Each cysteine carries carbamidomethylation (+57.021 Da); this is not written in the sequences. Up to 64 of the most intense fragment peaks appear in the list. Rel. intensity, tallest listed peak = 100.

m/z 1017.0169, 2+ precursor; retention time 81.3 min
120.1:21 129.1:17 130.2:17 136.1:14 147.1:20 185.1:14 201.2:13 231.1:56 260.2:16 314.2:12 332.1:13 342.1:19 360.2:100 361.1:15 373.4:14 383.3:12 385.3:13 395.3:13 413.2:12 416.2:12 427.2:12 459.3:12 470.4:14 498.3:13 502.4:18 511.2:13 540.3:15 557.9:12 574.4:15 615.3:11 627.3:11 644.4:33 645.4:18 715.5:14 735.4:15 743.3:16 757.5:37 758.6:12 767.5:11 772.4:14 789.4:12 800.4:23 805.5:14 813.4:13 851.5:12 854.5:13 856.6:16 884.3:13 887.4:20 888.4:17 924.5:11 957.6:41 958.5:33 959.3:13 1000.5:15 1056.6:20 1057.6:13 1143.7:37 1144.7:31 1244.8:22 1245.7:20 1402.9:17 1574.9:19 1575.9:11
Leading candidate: DDEVGDGTTSVTVLAAELLK
Match probability: 99%
Molecular formula: C86H145N21O35
Calculated monoisotopic mass: 2032.0212 Da
Explained intensity: 59%
Backbone bonds with an ion: 15 of 19
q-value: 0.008
Protein: T-complex protein 1 subunit beta (A0A913XD81)
Location: 90-109
Precursor neutral mass: 2032.019 Da
Peptide ends: one end was not made by the enzyme
Assignments: y1 (147.1), y2 (260.2), y3 (373.4), y4 (502.4), y6 (644.4), y7 (757.5), y8 (856.6), y9 (957.6), y10 (1056.6), y11 (1143.7), y12 (1244.8), y14 (1402.9), y16 (1574.9), b2 (231.1), b3 (360.2), b4 (459.3), b8 (789.4), y1-H2O (129.1), y1-NH3 (130.2), y6-NH3 (627.3), b3-H2O (342.1), b5-H2O (498.3), a3 (332.1), b3 M+1 (361.1), y6 M+1 (645.4), y7 M+1 (758.6), y10 M+1 (1057.6), y11 M+1 (1144.7), y12 M+1 (1245.7), y16 M+1 (1575.9)

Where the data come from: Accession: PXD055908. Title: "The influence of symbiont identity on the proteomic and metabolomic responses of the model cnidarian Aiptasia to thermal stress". Sample organism: Exaiptasia diaphana. Experimental condition: material: host tissue fraction (symbionts removed). Protein digestion was performed with trypsin. MS/MS on Orbitrap Fusion Lumos, fragmentation by HCD. Fragment tolerance: 0.5 m/z.